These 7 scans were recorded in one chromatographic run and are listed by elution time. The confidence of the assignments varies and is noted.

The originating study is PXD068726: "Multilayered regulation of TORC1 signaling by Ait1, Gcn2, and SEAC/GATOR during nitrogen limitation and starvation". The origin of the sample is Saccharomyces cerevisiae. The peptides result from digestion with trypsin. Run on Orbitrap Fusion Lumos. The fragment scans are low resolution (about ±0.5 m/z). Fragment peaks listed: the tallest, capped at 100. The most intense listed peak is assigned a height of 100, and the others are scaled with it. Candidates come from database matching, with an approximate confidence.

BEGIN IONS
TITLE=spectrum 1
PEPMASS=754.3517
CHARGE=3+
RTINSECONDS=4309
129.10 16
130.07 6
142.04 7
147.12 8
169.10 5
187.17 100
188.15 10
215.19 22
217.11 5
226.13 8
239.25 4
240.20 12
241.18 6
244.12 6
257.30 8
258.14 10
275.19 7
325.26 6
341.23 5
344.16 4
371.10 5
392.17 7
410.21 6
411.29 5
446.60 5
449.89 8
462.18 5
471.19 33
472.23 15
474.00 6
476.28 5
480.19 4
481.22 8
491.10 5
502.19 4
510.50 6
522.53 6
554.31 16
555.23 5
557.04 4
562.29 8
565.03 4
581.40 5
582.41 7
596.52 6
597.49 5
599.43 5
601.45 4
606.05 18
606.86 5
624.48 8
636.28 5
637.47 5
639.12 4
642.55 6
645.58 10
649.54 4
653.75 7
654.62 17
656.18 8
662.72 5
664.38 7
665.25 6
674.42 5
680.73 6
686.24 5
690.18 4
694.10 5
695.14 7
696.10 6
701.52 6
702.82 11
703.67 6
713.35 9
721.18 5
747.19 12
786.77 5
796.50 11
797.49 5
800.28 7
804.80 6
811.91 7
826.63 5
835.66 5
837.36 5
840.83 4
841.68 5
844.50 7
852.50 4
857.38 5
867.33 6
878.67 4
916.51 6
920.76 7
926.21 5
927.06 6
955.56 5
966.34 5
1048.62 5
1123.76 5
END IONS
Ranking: {"TIEQT[Phospho]SVNSNNS[Phospho]INKPVQK": 0.50, "TIEQTS[Phospho]VNSNNS[Phospho]INKPVQK": 0.25, "TIEQTSVNS[Phospho]NNS[Phospho]INKPVQK": 0.15, "TIEQT[Phospho]SVNS[Phospho]NNSINKPVQK": 0.05}
Positional isomers that this scan does not fully resolve.
Source protein: Serine/threonine protein kinase KIN1 (KIN1, P13185)
Organism: Saccharomyces cerevisiae
Precursor neutral mass: 2260.033 Da
Labelled peaks, taking the likeliest candidate: [(187.17, "a2"), (471.19, "y4"), (215.19, "b2"), (606.05, "y11-H3PO4++"), (654.62, "y11++"), (129.10, "y1-H2O"), (554.31, "y9++"), (702.82, "y12-H2O++"), (258.14, "y2-NH3"), (713.35, "y6"), (562.29, "y10-H3PO4++"), (147.12, "y1"), (275.19, "y2"), (826.63, "y7"), (599.43, "y5"), (344.16, "b3")]

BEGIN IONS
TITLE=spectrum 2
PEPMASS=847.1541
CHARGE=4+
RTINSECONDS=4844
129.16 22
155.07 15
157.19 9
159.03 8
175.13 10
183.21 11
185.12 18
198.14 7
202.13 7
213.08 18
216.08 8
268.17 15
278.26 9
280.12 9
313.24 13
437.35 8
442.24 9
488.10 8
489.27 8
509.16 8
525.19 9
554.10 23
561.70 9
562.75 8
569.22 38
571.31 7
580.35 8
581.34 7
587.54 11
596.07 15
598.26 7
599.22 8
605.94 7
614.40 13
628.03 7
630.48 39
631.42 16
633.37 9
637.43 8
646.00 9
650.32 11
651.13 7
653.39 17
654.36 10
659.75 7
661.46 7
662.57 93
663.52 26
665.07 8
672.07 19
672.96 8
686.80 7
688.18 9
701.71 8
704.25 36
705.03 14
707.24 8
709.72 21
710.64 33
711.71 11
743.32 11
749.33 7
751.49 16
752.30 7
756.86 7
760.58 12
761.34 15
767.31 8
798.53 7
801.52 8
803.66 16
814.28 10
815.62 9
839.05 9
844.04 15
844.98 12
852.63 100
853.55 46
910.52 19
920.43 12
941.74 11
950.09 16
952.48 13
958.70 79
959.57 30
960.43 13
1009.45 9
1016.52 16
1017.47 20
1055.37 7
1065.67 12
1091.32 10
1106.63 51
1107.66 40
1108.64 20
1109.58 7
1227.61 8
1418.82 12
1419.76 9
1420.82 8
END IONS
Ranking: {"S[Phospho]LPSSSTTNTNSNVPDPSTPSKPNLEVNHQR": 0.40, "SLPS[Phospho]SSTTNTNSNVPDPSTPSKPNLEVNHQR": 0.15, "SLPSSS[Phospho]TTNTNSNVPDPSTPSKPNLEVNHQR": 0.15, "SLPSS[Phospho]STTNTNSNVPDPSTPSKPNLEVNHQR": 0.10}
Positional isomers that this scan does not fully resolve.
Precursor neutral mass: 3384.587 Da
Labelled peaks, taking the likeliest candidate: [(852.63, "y15++"), (958.70, "y17++"), (1106.63, "y9"), (1107.66, "y9 M+1"), (710.64, "y19+++"), (554.10, "y9++ or y4"), (653.39, "y5"), (1418.82, "y12"), (743.32, "b8-H3PO4"), (183.21, "b2-H3PO4"), (175.13, "y1"), (157.19, "y1-H2O"), (1419.76, "y12 M+1"), (1009.45, "y8"), (280.12, "b3-H3PO4"), (661.46, "y11++")]

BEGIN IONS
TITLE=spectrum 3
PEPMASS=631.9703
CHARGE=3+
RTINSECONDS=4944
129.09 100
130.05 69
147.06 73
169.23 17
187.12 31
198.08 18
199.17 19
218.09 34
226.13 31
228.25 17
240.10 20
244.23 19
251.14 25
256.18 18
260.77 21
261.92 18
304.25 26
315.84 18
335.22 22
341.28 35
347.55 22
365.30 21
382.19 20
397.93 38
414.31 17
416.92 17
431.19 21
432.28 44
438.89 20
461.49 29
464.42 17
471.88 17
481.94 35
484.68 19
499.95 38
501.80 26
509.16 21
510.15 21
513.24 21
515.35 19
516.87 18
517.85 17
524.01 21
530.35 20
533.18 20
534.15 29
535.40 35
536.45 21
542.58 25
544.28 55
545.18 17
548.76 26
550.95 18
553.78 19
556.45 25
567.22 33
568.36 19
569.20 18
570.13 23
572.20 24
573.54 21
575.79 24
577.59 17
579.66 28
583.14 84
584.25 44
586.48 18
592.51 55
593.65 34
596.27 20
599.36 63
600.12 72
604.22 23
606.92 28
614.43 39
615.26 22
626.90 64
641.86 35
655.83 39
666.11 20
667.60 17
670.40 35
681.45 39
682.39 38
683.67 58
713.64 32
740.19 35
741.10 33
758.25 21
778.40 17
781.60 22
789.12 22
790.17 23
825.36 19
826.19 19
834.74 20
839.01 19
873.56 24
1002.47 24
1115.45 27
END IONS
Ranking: {"KGESLS[Phospho]EC[Carbamidomethyl]ELHLNVAK": 0.55, "KGES[Phospho]LSEC[Carbamidomethyl]ELHLNVAK": 0.45}
Positional isomers that this scan does not fully resolve.
Source protein: Nucleoporin NUP133 (NUP133, P36161)
Organism: Saccharomyces cerevisiae
Precursor neutral mass: 1892.889 Da
Labelled peaks, taking the likeliest candidate: [(129.09, "y1-H2O"), (147.06, "y1"), (626.90, "b11-H3PO4++"), (599.36, "p-H3PO4+++"), (683.67, "b12-H3PO4++"), (544.28, "y5"), (681.45, "y6"), (397.93, "y7++"), (218.09, "y2"), (606.92, "y10++"), (501.80, "b9-H3PO4++"), (790.17, "b14-H3PO4++ or y13++"), (431.19, "y4"), (825.36, "b15-H3PO4++"), (515.35, "b5"), (839.01, "b14++"), (545.18, "y5 M+1")]

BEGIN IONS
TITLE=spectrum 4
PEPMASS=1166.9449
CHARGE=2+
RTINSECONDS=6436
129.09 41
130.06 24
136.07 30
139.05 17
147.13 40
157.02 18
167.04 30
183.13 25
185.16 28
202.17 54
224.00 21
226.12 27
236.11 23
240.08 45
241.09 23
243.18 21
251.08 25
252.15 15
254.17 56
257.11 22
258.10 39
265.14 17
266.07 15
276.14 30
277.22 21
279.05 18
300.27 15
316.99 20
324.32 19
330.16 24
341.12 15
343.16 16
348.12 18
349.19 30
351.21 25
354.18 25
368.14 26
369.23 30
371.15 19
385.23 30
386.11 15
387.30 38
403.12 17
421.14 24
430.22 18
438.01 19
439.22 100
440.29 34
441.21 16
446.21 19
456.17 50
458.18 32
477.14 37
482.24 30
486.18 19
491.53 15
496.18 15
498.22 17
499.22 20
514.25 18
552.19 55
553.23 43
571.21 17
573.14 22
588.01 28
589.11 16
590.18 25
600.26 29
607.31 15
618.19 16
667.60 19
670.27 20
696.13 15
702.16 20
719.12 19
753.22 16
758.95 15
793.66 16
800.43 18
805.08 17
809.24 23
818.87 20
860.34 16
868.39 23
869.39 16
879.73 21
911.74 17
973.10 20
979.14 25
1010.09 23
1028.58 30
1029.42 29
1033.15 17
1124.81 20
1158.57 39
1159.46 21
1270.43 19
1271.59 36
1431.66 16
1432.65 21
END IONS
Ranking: {"DYS[Phospho]PSSDAC[Carbamidomethyl]LEC[Carbamidomethyl]SNDLYEK": 0.90}
Chemical formula: C92H138N23O42PS2
Calculated mass: 2331.8549 Da
Source protein: Spindle pole body component SPC42 (SPC42, P36094)
Organism: Saccharomyces cerevisiae
Precursor neutral mass: 2331.875 Da
Order not shown by the fragments: D1-Y2, P4-C9, L10-E11, S13-D15
Labelled peaks: [(439.22, "y3"), (552.19, "y4"), (129.09, "y1-H2O"), (147.13, "y1"), (258.10, "y2-H2O"), (440.29, "y3 M+1"), (276.14, "y2"), (1028.58, "y8"), (136.07, "immonium Y"), (251.08, "a2"), (868.39, "y7"), (1270.43, "y10"), (446.21, "b3"), (279.05, "b2"), (348.12, "b3-H3PO4"), (869.39, "y7 M+1")]

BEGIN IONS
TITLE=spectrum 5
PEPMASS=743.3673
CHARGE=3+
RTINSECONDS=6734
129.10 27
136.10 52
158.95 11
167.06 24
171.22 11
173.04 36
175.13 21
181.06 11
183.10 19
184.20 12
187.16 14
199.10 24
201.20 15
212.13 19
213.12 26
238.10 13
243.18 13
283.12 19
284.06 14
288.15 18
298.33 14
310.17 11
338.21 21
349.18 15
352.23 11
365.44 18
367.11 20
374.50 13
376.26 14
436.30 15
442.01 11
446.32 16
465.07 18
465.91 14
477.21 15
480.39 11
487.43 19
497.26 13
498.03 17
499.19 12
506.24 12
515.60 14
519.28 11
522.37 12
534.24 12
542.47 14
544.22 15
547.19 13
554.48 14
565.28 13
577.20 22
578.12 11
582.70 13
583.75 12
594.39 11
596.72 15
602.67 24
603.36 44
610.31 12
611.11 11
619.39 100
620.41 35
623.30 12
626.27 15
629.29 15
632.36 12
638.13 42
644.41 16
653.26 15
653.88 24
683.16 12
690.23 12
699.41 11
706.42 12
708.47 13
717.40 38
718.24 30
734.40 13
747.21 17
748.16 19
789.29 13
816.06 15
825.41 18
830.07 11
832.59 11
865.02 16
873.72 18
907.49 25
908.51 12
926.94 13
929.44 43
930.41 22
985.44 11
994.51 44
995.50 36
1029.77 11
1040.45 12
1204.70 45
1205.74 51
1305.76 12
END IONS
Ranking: {"EATTPT[Phospho]IETPISC[Carbamidomethyl]KPSLFR": 0.35, "EATT[Phospho]PTIETPISC[Carbamidomethyl]KPSLFR": 0.35, "EAT[Phospho]TPTIETPISC[Carbamidomethyl]KPSLFR": 0.15, "EATTPTIET[Phospho]PISC[Carbamidomethyl]KPSLFR": 0.10}
Positional isomers that this scan does not fully resolve.
Source protein: Adenylate cyclase (CYR1, P08678)
Organism: Saccharomyces cerevisiae
Precursor neutral mass: 2227.080 Da
Labelled peaks, taking the likeliest candidate: [(619.39, "y5"), (1204.70, "y10"), (994.51, "y8"), (995.50, "y8 M+1"), (173.04, "a2"), (620.41, "y5 M+1"), (907.49, "y7"), (175.13, "y1"), (183.10, "b2-H2O"), (825.41, "b8-H3PO4"), (865.02, "y14++"), (816.06, "y14-H3PO4++"), (554.48, "y9++"), (908.51, "y7 M+1"), (522.37, "y4"), (1305.76, "y11")]

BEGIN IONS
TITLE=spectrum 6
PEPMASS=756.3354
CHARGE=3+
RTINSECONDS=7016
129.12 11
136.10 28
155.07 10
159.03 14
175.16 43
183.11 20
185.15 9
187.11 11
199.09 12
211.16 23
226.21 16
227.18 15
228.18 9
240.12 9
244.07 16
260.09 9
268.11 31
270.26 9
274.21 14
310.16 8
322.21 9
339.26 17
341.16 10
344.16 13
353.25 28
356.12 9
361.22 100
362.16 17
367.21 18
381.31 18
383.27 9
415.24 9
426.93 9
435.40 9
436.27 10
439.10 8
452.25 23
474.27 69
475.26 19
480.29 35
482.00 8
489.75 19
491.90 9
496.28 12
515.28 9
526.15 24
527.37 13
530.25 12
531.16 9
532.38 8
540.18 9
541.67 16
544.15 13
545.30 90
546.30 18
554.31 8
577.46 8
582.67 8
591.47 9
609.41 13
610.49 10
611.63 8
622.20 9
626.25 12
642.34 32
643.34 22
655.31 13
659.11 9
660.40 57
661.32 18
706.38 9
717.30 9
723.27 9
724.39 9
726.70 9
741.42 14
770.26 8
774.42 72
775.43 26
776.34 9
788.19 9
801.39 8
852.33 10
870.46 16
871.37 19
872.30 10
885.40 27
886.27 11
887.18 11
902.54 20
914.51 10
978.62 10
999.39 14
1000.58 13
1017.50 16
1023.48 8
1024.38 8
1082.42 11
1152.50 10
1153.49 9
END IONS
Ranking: {"IGPLVEDDS[Phospho]DEDQNDAISVR": 0.99}
Chemical formula: C89H144N25O42P
Calculated mass: 2265.9638 Da
Source protein: Rab guanine nucleotide exchange factor SEC2 (SEC2, P17065)
Organism: Saccharomyces cerevisiae
Precursor neutral mass: 2265.984 Da
Order not shown by the fragments: I1-P3, D7-E11
Labelled peaks: [(361.22, "y3"), (545.30, "y5"), (774.42, "y7"), (474.27, "y4"), (660.40, "y6"), (175.16, "y1"), (480.29, "b5"), (642.34, "y6-H2O"), (268.11, "b3"), (885.40, "y8-NH3 or y15-H2O++"), (775.43, "y7 M+1"), (902.54, "y8"), (475.26, "y4 M+1"), (546.30, "y5 M+1"), (661.32, "y6 M+1"), (381.31, "b4"), (362.16, "y3 M+1"), (1017.50, "y9"), (274.21, "y2"), (344.16, "y3-NH3"), (609.41, "b6"), (1152.50, "b11-H3PO4"), (240.12, "a3"), (1153.49, "b11-H3PO4 M+1"), (1023.48, "b10-H3PO4")]

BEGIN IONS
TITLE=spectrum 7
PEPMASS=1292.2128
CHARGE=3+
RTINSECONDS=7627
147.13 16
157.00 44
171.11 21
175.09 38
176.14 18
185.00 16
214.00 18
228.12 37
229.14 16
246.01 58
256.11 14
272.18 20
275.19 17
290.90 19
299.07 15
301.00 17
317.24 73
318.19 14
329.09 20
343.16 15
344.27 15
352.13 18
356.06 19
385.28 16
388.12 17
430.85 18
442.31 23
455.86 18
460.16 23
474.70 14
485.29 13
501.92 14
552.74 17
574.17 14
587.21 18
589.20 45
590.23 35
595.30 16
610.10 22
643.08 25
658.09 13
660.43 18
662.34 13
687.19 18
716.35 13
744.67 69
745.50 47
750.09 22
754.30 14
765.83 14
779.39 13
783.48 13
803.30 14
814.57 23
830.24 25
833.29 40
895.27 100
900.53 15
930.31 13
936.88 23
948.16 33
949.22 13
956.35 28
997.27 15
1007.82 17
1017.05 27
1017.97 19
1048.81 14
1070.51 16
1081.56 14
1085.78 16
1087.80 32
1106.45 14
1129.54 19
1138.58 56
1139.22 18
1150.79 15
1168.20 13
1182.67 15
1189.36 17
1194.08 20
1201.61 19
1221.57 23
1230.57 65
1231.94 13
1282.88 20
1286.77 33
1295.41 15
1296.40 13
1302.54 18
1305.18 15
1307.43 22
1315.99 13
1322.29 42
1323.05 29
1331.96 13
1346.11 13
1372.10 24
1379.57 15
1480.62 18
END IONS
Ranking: {"SSAAASDNDSIDAIS[Phospho]DLEEDANDGLVDRDEDEGVER": 0.90, "SSAAASDNDS[Phospho]IDAISDLEEDANDGLVDRDEDEGVER": 0.10}
Positional isomers that this scan does not fully resolve.
Chemical formula: C149H237N44O75P
Calculated mass: 3873.5821 Da
Source protein: GPN-loop GTPase 1 (NPA3, P47122)
Organism: Saccharomyces cerevisiae
Precursor neutral mass: 3873.617 Da
Order not shown by the fragments: S1-A3, S6-L17, E19-D23, L25-D27, E30-D31, G33-E35
Labelled peaks, taking the likeliest candidate: [(246.01, "b3"), (589.20, "y5"), (157.00, "y1-H2O or b2-H2O"), (1322.29, "y24-H3PO4++"), (833.29, "y7"), (175.09, "y1"), (228.12, "b3-H2O"), (948.16, "y8"), (1087.80, "b22-H3PO4++"), (1017.05, "y18++"), (460.16, "y4"), (1194.08, "b23++"), (687.19, "b8-NH3 or y6-NH3"), (388.12, "b5"), (552.74, "y9++"), (1070.51, "b21-H2O++"), (1379.57, "y25-H3PO4++"), (299.07, "b4-H2O"), (474.70, "y8++"), (1081.56, "y19++"), (716.35, "y12++"), (930.31, "y8-H2O"), (949.22, "y8 M+1")]